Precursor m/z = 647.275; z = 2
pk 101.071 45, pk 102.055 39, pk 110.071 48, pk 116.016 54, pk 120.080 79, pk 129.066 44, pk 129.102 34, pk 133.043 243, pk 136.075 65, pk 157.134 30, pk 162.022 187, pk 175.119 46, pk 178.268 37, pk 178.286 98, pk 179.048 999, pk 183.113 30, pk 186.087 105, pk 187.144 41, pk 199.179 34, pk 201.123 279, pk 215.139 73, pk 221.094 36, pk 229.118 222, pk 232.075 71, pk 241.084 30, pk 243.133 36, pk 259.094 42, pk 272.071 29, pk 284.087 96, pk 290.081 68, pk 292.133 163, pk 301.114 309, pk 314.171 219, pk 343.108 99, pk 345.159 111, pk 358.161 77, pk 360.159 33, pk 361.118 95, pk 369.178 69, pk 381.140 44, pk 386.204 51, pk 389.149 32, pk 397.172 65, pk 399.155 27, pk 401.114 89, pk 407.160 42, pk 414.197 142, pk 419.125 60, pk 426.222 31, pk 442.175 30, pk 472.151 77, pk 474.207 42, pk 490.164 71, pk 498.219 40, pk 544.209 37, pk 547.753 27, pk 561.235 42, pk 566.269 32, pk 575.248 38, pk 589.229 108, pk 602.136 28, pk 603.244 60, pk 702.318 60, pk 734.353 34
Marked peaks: imm. Q (101.071), imm. E (102.055), imm. C(cam) (133.043), y1 (179.048), a2 (201.123), b2 (229.118), y2 (292.133), internal GQD (301.114), internal EC[Carbamidomethyl]A-H2O (343.108), internal C[Carbamidomethyl]AL (345.159), b3 (358.161), internal EC[Carbamidomethyl]A (361.118), y3-H2O (389.149), internal EEC[Carbamidomethyl]-H2O (401.114), y3 (407.160), internal LGQD (414.197), internal EEC[Carbamidomethyl] (419.125), internal EEC[Carbamidomethyl]A (490.164), a5 (561.235), b5 (589.229), b6 (702.318)
Best candidate: VEEC[Carbamidomethyl]ALGQDLC[Carbamidomethyl], 0.99
Modified residues: carbamidomethylation on C4 and carbamidomethylation on C11; Molecular formula: C51H84N14O21S2; Share of listed intensity explained: 58%; Cleavages seen: 7 of 10; Source protein: Urokinase plasminogen activator surface receptor (PLAUR, Q03405); Protein positions: 36-46; Species: Homo sapiens; Neutral mass: 1292.535 Da; Order not fixed by the main ion series: V1-E2, C4-A5, G7-Q8

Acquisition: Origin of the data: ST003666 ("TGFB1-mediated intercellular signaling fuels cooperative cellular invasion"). Sampled organism(s): Homo sapiens. Conditions of this sample: material: conditioned medium; strain: follower subpopulation. Enzyme: trypsin. Measured on Thermo Orbitrap Fusion Lumos Tribrid (HCD).